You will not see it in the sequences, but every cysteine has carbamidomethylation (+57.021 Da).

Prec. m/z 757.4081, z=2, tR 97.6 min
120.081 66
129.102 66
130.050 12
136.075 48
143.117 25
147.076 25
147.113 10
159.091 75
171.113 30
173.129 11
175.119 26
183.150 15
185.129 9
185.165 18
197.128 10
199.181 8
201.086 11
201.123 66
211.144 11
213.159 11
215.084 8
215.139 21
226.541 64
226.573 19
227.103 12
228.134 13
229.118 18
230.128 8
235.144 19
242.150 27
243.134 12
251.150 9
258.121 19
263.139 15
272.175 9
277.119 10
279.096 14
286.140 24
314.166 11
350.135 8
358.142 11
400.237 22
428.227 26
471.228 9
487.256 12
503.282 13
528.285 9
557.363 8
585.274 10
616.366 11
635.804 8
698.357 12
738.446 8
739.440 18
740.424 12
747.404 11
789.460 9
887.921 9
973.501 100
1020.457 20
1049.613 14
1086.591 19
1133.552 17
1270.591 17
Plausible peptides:
- GLAWIPEMINIEK (prob. 0.99)
Molecular formula: C70H112N16O19S; Mass error: +0.4 ppm; Intensity explained: 38%; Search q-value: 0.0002; Protein match: CRISPR-associated protein, Cmr3 family (Ferpe_1535, H9UDL0); Protein positions: 136-148; Species: Fervidobacterium pennivorans; Order not fixed by the main ion series: G1-L2, P6-E7, N10-E12
Peak assignments:
ion	m/z
y1-H2O+	129.102
a2+	143.117
y1+	147.113
immonium W	159.091
b2+	171.113
b3+	242.150
internal-PEM	358.142
a4+	400.237
b4+	428.227
internal-IPEM	471.228
y8++	487.256
y4+	503.282
internal-PEMIN	585.274
y5+	616.366
internal-PEMINI	698.357
y6+	747.404
y8+	973.501
y9+	1086.591

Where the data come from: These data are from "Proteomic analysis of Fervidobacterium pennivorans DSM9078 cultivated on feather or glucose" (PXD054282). Sample origin: Fervidobacterium pennivorans DSM 9078. Conditions of this sample: strain: DSM 9078; genome: CP003260. Protease: trypsin. Mass spectrometer: Orbitrap Exploris 480.